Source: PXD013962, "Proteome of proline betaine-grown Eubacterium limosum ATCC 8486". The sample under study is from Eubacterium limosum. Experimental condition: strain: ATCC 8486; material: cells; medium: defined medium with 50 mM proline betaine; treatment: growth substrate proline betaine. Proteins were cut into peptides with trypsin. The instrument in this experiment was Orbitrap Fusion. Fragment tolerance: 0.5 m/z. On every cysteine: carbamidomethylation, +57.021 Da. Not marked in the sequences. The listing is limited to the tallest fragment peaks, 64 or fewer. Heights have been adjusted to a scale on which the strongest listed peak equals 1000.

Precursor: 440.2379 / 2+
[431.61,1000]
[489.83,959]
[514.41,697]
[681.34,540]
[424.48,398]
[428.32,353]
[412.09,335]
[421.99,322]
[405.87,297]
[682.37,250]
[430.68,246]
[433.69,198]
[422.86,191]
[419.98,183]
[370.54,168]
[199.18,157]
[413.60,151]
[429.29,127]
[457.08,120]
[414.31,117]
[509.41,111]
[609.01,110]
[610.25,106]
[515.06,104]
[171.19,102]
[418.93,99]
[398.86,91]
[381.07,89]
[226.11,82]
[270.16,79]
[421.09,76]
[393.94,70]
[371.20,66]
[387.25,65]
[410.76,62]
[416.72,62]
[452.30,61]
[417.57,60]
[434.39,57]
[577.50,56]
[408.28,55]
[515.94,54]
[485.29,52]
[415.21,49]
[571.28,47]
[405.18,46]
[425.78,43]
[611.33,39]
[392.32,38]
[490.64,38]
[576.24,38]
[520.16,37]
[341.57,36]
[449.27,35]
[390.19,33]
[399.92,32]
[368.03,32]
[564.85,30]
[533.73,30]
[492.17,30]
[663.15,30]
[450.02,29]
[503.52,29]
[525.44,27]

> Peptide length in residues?
Length: 9 residues.

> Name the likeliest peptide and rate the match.
#1 VVATGGYGR [99%]

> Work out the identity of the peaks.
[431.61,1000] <parent-H2O++>
[489.83,959] <?>
[514.41,697] <?>
[681.34,540] <y7+>
[424.48,398] <?>
[428.32,353] <b5+>
[412.09,335] <?>
[421.99,322] <?>
[405.87,297] <?>
[682.37,250] <y7+ isotope>
[430.68,246] <?>
[433.69,198] <?>
[422.86,191] <?>
[419.98,183] <?>
[370.54,168] <?>
[199.18,157] <b2+>
[413.60,151] <?>
[429.29,127] <b5+ isotope>
[457.08,120] <?>
[414.31,117] <?>
[509.41,111] <y5+>
[609.01,110] <?>
[610.25,106] <?>
[515.06,104] <?>
[171.19,102] <a2+>
[418.93,99] <?>
[398.86,91] <?>
[381.07,89] <?>
[226.11,82] <?>
[270.16,79] <b3+>
[421.09,76] <?>
[393.94,70] <?>
[371.20,66] <b4+>
[387.25,65] <?>
[410.76,62] <?>
[416.72,62] <?>
[452.30,61] <y4+>
[417.57,60] <?>
[434.39,57] <?>
[577.50,56] <?>
[408.28,55] <?>
[515.94,54] <?>
[485.29,52] <b6+>
[415.21,49] <?>
[571.28,47] <?>
[405.18,46] <?>
[425.78,43] <?>
[611.33,39] <?>
[392.32,38] <?>
[490.64,38] <?>
[576.24,38] <?>
[520.16,37] <?>
[341.57,36] <?>
[449.27,35] <?>
[390.19,33] <?>
[399.92,32] <?>
[368.03,32] <?>
[564.85,30] <?>
[533.73,30] <?>
[492.17,30] <?>
[663.15,30] <?>
[450.02,29] <?>
[503.52,29] <?>
[525.44,27] <?>

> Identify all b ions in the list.
b2, b3, b4, b5 and b6.

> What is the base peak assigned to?
The signal at m/z 431.61 is annotated parent-H2O++: the whole peptide after loss of water.

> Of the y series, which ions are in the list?
y4, y5 and y7.

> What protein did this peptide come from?
Type III pantothenate kinase (coaX, A0AAC9QTH8), residues 218 to 226.